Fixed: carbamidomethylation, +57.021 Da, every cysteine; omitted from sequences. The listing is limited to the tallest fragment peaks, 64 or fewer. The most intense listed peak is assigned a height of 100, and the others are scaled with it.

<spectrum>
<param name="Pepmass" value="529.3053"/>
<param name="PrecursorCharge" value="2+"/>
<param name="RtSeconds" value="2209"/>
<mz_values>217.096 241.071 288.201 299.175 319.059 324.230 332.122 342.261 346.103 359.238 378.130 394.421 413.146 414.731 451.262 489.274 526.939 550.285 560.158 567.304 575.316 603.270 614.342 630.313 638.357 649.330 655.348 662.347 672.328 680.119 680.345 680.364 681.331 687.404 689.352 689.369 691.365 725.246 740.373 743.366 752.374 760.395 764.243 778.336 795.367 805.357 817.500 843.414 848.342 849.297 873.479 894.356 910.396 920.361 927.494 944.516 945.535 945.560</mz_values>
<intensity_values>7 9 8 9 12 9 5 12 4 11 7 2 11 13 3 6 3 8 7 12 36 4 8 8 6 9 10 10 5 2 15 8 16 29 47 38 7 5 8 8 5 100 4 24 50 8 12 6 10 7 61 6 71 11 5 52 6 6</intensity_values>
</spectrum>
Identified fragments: y2 +LR (288.201), y3 +A (359.238), y5 +SE (575.316), y6 +N (689.352), y7 +A (760.395), y8 +I (873.479), y9 +A (944.516), y6-NH3 (672.328), y7-NH3 (743.366), y9-NH3 (927.494)
Best hit: IAIANSEALR, confident
Molecular formula: C45H80N14O15 | Monoisotopic mass: 1056.5928 Da | Mass error: +3.1 ppm | Bonds covered: 7 of 9 | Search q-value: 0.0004 | From protein: Flotillin (SAMN05444388_10855, A0A1M5R9L7) | Taxon: Flavobacterium johnsoniae | Order taken from the database: S6-E7, L9-R10

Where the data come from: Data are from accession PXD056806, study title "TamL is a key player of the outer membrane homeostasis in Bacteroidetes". The sample derives from Flavobacterium johnsoniae. Experimental condition: medium: CYE medium. Peptides were generated by digestion with trypsin. For these measurements the instrument was timsTOF Pro.